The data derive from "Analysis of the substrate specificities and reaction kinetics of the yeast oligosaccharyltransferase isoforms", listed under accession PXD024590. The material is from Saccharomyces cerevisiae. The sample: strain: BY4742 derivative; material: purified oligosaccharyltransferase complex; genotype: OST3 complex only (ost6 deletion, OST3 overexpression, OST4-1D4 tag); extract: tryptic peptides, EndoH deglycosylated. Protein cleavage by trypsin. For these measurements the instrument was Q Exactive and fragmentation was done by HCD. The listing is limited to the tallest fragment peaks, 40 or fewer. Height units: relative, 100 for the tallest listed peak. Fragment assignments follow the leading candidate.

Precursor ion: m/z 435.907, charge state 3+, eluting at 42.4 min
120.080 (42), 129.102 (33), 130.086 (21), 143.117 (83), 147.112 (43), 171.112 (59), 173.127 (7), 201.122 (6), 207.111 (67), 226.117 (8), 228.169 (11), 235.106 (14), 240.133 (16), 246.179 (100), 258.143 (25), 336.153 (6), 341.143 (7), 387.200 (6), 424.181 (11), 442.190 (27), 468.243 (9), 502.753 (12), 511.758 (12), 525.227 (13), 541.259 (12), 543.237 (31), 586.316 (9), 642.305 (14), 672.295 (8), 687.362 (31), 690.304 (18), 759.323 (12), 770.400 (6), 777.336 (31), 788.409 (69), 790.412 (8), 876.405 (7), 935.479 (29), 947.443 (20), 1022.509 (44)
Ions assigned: 147.112 = y1 +K | 246.179 = y2 +V | 586.316 = y5 +D(-h2o)KD | 687.362 = y6 +T | 788.409 = y7 +T | 935.479 = y8 +F | 468.243 = y8(2+) | 1022.509 = y9 +S | 511.758 = y9(2+) | 171.112 = b2 +IG | 129.102 = y1-H2O | 130.086 = y1-NH3 | 228.169 = y2-H2O | 770.400 = y7-H2O | 502.753 = y9-H2O(2+) | 143.117 = a2 | 173.127 = int. LS-CO | 201.122 = int. LS | 207.111 = int. SF-CO | 226.117 = int. D(-h2o)K | 235.106 = int. SF | 240.133 = int. GLS-H2O | 258.143 = int. GLS | 336.153 = int. SFT | 341.143 = int. D(-h2o)KD | 442.190 = int. TD(-h2o)KD | 120.080 = imm F
Candidates:
#1 IGLSFTTD(-h2o)KDVK | 0.45
#2 IGLSFTTDKD(-h2o)VK | 0.45
The doubt is over which residue is modified.
Observed mass: 1304.699 Da